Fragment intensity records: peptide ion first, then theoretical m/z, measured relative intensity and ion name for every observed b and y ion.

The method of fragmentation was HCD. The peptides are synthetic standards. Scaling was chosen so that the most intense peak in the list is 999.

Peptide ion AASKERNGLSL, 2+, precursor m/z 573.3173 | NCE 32
BEGIN PEAKS
* 132.102; 285 (y1)
* 143.081; 583 (b2)
* 219.134; 909 (y2)
* 230.114; 116 (b3)
* 358.208; 32 (b4)
* 407.712; 155 (b8^2+)
* 458.764; 375 (y8^2+)
* 464.254; 314 (b9^2+)
* 487.251; 101 (b5)
* 502.280; 999 (y9^2+)
* 507.770; 534 (b10^2+)
* 537.799; 486 (y10^2+)
* 643.352; 85 (b6)
* 659.383; 317 (y6)
* 757.395; 130 (b7)
* 788.426; 976 (y7)
* 814.417; 196 (b8)
* 916.521; 426 (y8)
* 927.501; 627 (b9)
* 1003.553; 894 (y9)
* 1014.533; 113 (b10)
* 1074.590; 68 (y10)
END PEAKS

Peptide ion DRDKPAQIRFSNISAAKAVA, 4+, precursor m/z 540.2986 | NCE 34
BEGIN PEAKS
* 189.123; 100 (y2)
* 230.150; 16 (y5^2+)
* 272.135; 16 (b2)
* 306.659; 32 (b5^2+)
* 342.177; 31 (b6^2+)
* 387.162; 81 (b3)
* 388.255; 47 (y4)
* 406.206; 15 (b7^2+)
* 412.235; 14 (y12^3+)
* 438.902; 35 (b11^3+)
* 459.293; 99 (y5)
* 476.916; 253 (b12^3+)
* 514.611; 91 (b13^3+)
* 515.257; 93 (b4)
* 530.330; 110 (y6)
* 539.798; 275 (y11^2+)
* 540.799; 353 (b9^2+)
* 543.622; 104 (b14^3+)
* 567.301; 39 (b15^3+)
* 614.333; 36 (b10^2+)
* 617.362; 172 (y7)
* 657.357; 242 (b18^3+)
* 657.849; 78 (b11^2+)
* 674.391; 22 (y13^2+)
* 714.871; 999 (b12^2+)
* 771.413; 135 (b13^2+)
* 814.929; 45 (b14^2+)
* 850.447; 139 (b15^2+)
* 885.966; 164 (b16^2+)
END PEAKS

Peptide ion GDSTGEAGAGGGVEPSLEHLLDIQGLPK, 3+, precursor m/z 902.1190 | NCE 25
BEGIN PEAKS
* 147.113; 13 (y1)
* 173.056; 36 (b2)
* 244.166; 478 (y2)
* 260.088; 54 (b3)
* 357.250; 19 (y3)
* 361.135; 69 (b4)
* 414.271; 77 (y4)
* 418.157; 84 (b5)
* 542.330; 52 (y5)
* 547.199; 265 (b6)
* 567.338; 54 (y10^2+)
* 618.237; 388 (b7)
* 631.859; 24 (y11^2+)
* 655.414; 128 (y6)
* 675.258; 118 (b8)
* 688.401; 12 (y12^2+)
* 731.917; 11 (y13^2+)
* 746.295; 287 (b9)
* 770.441; 61 (y7)
* 780.443; 419 (y14^2+)
* 803.317; 76 (b10)
* 844.965; 146 (y15^2+)
* 854.874; 12 (b19^2+)
* 860.338; 37 (b11)
* 883.525; 79 (y8)
* 894.499; 47 (y16^2+)
* 911.416; 14 (b20^2+)
* 917.360; 16 (b12)
* 923.009; 161 (y17^2+)
* 951.520; 281 (y18^2+)
* 980.031; 936 (y19^2+)
* 996.609; 39 (y9)
* 1015.549; 301 (y20^2+)
* 1025.472; 10 (b22^2+)
* 1044.060; 999 (y21^2+)
* 1079.579; 623 (y22^2+)
* 1133.668; 41 (y10)
* 1144.100; 98 (y23^2+)
* 1145.471; 35 (b14)
* 1172.611; 204 (y24^2+)
* 1223.135; 26 (y25^2+)
* 1262.710; 25 (y11)
* 1266.651; 8 (y26^2+)
* 1375.794; 8 (y12)
* 1559.879; 78 (y14)
* 1688.922; 11 (y15)
END PEAKS

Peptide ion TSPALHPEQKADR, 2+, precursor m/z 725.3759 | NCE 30
BEGIN PEAKS
* 175.119; 165 (y1)
* 189.087; 15 (b2)
* 357.177; 111 (b4)
* 422.220; 29 (y7^2+)
* 470.261; 94 (b5)
* 490.749; 185 (y8^2+)
* 547.291; 36 (y9^2+)
* 607.320; 266 (b6)
* 631.336; 999 (y11^2+)
* 674.852; 94 (y12^2+)
* 746.379; 22 (y6)
* 843.432; 987 (y7)
* 980.491; 378 (y8)
* 1093.575; 33 (y9)
* 1261.665; 29 (y11)
* 1275.633; 78 (b12)
END PEAKS

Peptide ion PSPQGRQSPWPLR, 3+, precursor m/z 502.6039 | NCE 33
BEGIN PEAKS
* 175.119; 126 (y1)
* 185.092; 149 (b2)
* 334.698; 14 (y5^2+)
* 378.214; 25 (y6^2+)
* 385.256; 76 (y3)
* 468.238; 12 (b9^2+)
* 548.804; 76 (y9^2+)
* 571.335; 18 (y4)
* 612.833; 120 (y10^2+)
* 661.360; 999 (y11^2+)
* 668.388; 33 (y5)
* 704.876; 347 (y12^2+)
* 755.420; 41 (y6)
* 883.478; 15 (y7)
END PEAKS

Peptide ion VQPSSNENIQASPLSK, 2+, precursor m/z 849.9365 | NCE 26
BEGIN PEAKS
* 147.113; 6 (y1)
* 228.134; 146 (b2)
* 234.145; 14 (y2)
* 347.229; 2 (y3)
* 412.219; 2 (b4)
* 444.282; 57 (y4)
* 499.251; 2 (b5)
* 531.314; 36 (y5)
* 602.351; 27 (y6)
* 644.331; 2 (y12^2+)
* 687.847; 6 (y13^2+)
* 730.409; 39 (y7)
* 736.373; 999 (y14^2+)
* 742.337; 12 (b7)
* 800.402; 15 (y15^2+)
* 843.493; 12 (y8)
* 957.536; 24 (y9)
* 969.464; 7 (b9)
* 1086.579; 14 (y10)
* 1097.522; 2 (b10)
* 1168.559; 5 (b11)
* 1200.622; 16 (y11)
* 1255.591; 8 (b12)
* 1287.654; 18 (y12)
* 1374.686; 12 (y13)
* 1471.739; 160 (y14)
END PEAKS

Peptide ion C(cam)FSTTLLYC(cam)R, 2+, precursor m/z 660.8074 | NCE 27
BEGIN PEAKS
* 175.119; 145 (y1)
* 308.106; 389 (b2)
* 335.150; 125 (y2)
* 395.138; 297 (b3)
* 496.186; 21 (b4)
* 498.213; 326 (y3)
* 611.297; 384 (y4)
* 724.381; 392 (y5)
* 823.402; 19 (b7)
* 825.429; 648 (y6)
* 926.476; 436 (y7)
* 1013.508; 999 (y8)
* 1160.577; 90 (y9)
END PEAKS